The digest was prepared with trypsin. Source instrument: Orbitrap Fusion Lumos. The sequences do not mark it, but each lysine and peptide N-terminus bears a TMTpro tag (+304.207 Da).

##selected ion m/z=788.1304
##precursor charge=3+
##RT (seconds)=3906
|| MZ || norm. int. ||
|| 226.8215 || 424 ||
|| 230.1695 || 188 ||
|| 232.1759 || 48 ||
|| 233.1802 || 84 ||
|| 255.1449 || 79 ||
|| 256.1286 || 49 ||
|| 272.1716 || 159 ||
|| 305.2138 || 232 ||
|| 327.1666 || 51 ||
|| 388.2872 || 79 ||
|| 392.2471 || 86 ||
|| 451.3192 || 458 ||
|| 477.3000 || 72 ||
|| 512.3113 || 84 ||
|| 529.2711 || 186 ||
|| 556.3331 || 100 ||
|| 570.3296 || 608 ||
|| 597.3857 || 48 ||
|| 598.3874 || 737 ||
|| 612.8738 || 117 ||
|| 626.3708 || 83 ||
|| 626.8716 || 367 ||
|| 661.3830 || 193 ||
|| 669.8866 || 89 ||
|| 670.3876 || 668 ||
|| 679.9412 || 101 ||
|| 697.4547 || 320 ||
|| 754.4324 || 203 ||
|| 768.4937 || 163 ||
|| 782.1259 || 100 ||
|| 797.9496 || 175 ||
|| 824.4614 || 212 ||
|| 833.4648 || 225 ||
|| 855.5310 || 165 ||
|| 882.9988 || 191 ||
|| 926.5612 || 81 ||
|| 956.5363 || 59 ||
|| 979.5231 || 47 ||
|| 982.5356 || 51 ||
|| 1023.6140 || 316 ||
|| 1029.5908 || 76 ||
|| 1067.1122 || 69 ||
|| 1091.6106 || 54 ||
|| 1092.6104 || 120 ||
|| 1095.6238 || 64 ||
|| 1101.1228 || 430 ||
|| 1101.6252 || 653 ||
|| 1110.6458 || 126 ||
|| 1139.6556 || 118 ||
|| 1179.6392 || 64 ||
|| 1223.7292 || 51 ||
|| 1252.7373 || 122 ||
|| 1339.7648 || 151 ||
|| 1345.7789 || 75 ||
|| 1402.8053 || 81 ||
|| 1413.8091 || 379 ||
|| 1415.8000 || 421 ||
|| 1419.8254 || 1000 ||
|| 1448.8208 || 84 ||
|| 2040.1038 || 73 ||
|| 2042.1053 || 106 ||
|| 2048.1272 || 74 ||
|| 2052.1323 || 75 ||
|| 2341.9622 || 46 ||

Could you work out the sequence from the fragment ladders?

Precursor (3+) at m/z 788.1304: neutral mass 2361.369 Da.

y series from the C-terminal end, starting value H2O + H+ (19.018):
y1 451.3192: +432.3014 = K(+304.21)
y2 598.3874: +147.0682 = F
y3 697.4547: +99.0673 = V
y4 768.4937: +71.0390 = A
y5 855.5310: +87.0373 = S
y6 926.5612: +71.0302 = A
y7 1023.6140: +97.0528 = P
y8 1110.6458: +87.0318 = S
y9 1223.7292: +113.0834 = L/I
The gap from the last y ion to the whole peptide (MH+) is 1138.65, which corresponds to an unread stretch

We read the b series from the N-terminus, starting from a proton (1.007):
b1 392.2471: +391.2398 = S with the terminal +304.21
b? 1139.6556: +747.4085 = an unread stretch
b? 1252.7373: +113.0817 = L/I
b? 1339.7648: +87.0275 = S

What the steps support is S{747.4085}LSPASAVFK; they leave the rest open. I and L are not distinguished.

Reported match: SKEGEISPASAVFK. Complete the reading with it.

747.4085 Da is K(+304.21)EGE, whose residues add up to 747.409.
The peptide's calculated mass is 2361.373 Da.

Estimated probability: 0.99
Ion assignments: 256.1286 int(SPA), 305.2138 tag ion, 327.1666 int(PASA), 392.2471 b_1, 451.3192 y_1, 477.3000 b_3++, 512.3113 y_7++, 570.3296 b_5++, 598.3874 y_2, 626.8716 b_6++, 661.3830 b_7-H2O++, 670.3876 b_7++, 697.4547 y_3, 754.4324 b_9++, 768.4937 y_4, 782.1259 precursor-H2O+++, 797.9496 b_10++, 824.4614 b_11-H2O++, 833.4648 b_11++, 855.5310 y_5, 882.9988 b_12++, 926.5612 y_6, 956.5363 b_13++, 1023.6140 y_7, 1110.6458 y_8, 1139.6556 b_5, 1223.7292 y_9, 1252.7373 b_6, 1339.7648 b_7